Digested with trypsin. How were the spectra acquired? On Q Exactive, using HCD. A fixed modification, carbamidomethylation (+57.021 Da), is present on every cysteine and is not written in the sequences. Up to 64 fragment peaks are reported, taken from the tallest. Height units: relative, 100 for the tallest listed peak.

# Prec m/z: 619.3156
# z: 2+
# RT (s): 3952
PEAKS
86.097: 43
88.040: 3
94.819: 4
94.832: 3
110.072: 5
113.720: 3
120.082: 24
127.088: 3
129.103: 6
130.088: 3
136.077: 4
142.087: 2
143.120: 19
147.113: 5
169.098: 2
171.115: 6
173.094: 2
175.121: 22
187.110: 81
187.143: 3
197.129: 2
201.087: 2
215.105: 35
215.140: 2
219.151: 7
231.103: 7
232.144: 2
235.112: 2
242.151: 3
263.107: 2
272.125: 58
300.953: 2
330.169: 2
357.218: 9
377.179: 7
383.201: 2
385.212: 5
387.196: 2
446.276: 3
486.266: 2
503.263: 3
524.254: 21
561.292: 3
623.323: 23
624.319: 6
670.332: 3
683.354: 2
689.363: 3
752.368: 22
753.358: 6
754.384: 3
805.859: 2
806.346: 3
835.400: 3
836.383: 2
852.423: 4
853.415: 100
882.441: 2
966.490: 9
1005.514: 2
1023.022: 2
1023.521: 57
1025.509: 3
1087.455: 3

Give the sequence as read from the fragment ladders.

The precursor ion at m/z 619.3156 carries charge 2+, so its neutral mass is 1236.617 Da.

From a start of water plus a proton (19.018), the y ions read from the C-terminal end:
y1 175.121: +156.103 = R
y3 377.179: +202.058 = a gap, perhaps A + M, or D + S
y4 524.254: +147.075 = F
y5 623.323: +99.069 = V
y6 752.368: +129.045 = E
y7 853.415: +101.047 = T
y8 966.490: +113.075 = L/I
y9 1023.521: +57.031 = G
From the last y ion to the intact peptide (MH+): 214.10 = a gap, perhaps D + V

Stepping through the b ions from the N-terminus, beginning from a proton (1.007):
b2 215.105: +214.098 = a gap, perhaps D + V
b3 272.125: +57.020 = G
b4 385.212: +113.087 = L/I
b5 486.266: +101.054 = T

The steps fix <gap 214.098>GLTEVF<gap 202.058>R, where a mass stands for residues that they leave open. I and L are not distinguished.

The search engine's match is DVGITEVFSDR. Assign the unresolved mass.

DV accounts for the 214.098 gap (calc. 214.095).
SD accounts for the 202.058 gap (calc. 202.059).
Peptide mass: 1236.599 Da (calculated).

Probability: 99%
Peak identities:
86.097,imm. L/I
88.040,a_1
120.082,imm. F
143.120,internal-GI-28
171.115,internal-GI
175.121,y_1
187.110,a_2
197.129,internal-IT-18
215.105,b_2
215.140,internal-IT
235.112,internal-FS
272.125,b_3
330.169,internal-TEV
357.218,a_4
377.179,y_3
385.212,b_4
486.266,b_5
503.263,y_9-18^2
524.254,y_4
623.323,y_5
752.368,y_6
835.400,y_7-18
836.383,y_7-17
853.415,y_7
966.490,y_8
1005.514,y_9-18
1023.521,y_9